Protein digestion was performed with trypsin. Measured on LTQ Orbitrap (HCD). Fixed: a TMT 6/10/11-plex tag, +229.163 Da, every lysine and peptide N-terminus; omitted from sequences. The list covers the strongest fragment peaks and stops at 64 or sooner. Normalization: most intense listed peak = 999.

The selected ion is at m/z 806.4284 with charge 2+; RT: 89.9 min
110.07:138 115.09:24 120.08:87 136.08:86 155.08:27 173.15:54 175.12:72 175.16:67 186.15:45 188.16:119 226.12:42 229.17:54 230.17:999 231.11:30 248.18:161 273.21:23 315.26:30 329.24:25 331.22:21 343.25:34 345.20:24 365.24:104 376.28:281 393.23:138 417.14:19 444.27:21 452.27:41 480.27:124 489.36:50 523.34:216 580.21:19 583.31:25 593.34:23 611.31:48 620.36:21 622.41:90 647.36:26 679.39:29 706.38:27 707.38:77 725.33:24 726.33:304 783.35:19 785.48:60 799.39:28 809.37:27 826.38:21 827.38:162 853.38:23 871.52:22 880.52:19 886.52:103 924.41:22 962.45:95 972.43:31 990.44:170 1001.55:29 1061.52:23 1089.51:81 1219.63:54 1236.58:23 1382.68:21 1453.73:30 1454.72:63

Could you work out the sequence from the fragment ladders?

Precursor m/z = 806.4284, charge = 2+, neutral mass = 1610.842 Da.

y ladder as read from the C-terminus, with water plus a proton (19.018) as the base:
y1 376.28: +357.26 = K(+229.16)
y2 523.34: +147.06 = F
y3 622.41: +99.07 = V
y4 785.48: +163.07 = Y
y5 886.52: +101.04 = T
y6 1001.55: +115.03 = D
y8 1219.63: +218.08 = a gap (could be A + M(+15.99), or M + S, in either order)
The last y ion falls 392.22 short of MH+, which corresponds to Y with the terminal +229.16

b ions read from the N-terminal end; the starting point is a proton (1.007):
b1 393.23: +392.22 = Y with the terminal +229.16
b2 480.27: +87.04 = S
b3 611.31: +131.04 = M
b4 726.33: +115.02 = D
b5 827.38: +101.05 = T
b6 990.44: +163.06 = Y
b7 1089.51: +99.07 = V
b8 1236.58: +147.07 = F
Step from the last b ion to MH+ less water: 357.26 = K(+229.16)

matched_peptide = YSMDTYVFK; calculated_mass = 1610.842 Da.

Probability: 0.99
Peaks accounted for:
  120.08 Imm-F
  136.08 Imm-Y
  230.17 intact tag
  365.24 a1
  376.28 y1
  393.23 b1
  452.27 a2
  480.27 b2
  523.34 y2
  583.31 a3
  611.31 b3
  622.41 y3
  726.33 b4
  785.48 y4
  799.39 a5
  809.37 b5-H2O
  827.38 b5
  886.52 y5
  962.45 a6
  972.43 b6-H2O
  990.44 b6
  1001.55 y6
  1061.52 a7
  1089.51 b7
  1219.63 y8
  1236.58 b8